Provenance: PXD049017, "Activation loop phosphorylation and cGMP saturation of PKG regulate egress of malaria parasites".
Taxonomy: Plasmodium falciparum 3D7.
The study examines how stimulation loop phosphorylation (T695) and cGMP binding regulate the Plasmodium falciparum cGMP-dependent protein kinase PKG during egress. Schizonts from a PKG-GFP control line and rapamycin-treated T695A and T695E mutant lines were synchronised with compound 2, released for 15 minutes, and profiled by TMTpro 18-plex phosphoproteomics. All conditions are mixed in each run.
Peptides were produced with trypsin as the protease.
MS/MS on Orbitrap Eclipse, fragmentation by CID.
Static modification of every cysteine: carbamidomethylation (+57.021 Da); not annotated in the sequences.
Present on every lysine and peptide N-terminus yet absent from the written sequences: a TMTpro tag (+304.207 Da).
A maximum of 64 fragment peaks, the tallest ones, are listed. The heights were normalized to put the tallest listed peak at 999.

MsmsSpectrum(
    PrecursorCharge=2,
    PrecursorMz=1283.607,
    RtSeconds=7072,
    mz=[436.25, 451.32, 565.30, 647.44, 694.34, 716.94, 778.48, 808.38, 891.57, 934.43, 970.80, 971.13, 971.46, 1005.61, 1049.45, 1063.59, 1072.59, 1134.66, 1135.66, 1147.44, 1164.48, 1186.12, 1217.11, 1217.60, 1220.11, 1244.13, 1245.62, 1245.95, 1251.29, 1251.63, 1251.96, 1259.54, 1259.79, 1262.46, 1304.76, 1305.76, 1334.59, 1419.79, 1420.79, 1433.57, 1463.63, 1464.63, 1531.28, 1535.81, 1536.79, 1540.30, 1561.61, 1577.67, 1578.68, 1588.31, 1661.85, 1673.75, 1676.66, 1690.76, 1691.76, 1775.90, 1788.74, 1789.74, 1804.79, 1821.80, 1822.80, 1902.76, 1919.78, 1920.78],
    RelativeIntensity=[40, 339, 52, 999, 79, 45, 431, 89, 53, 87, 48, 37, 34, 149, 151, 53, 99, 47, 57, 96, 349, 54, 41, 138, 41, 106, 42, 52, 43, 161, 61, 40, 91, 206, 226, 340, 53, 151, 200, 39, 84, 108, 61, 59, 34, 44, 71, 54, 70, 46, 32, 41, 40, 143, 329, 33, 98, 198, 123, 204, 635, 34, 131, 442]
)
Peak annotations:
436.25  b1
451.32  y1
565.30  b2
647.44  y3
694.34  b3
778.48  y4
808.38  b4
891.57  y5
934.43  b6-H3PO4
1005.61  y6
1049.45  b7-H3PO4
1134.66  y7
1135.66  y7 iso1
1147.44  b7
1164.48  b8-H3PO4
1262.46  b8
1304.76  y9
1305.76  y9 iso1
1334.59  b10-H3PO4
1419.79  y10
1420.79  y10 iso1
1463.63  b11-H3PO4
1464.63  b11-H3PO4 iso1
1561.61  b11
1577.67  b12-H3PO4
1578.68  b12-H3PO4 iso1
1690.76  b13-H3PO4
1788.74  b13
1789.74  b13 iso1
1821.80  b14-H3PO4
1902.76  b14-NH3
1919.78  b14
Candidate: MEENGS[Phospho]DDGLENIMPVK
ID confidence: firm
Close rivals: nothing close
Modified residues: phosphorylation on S6
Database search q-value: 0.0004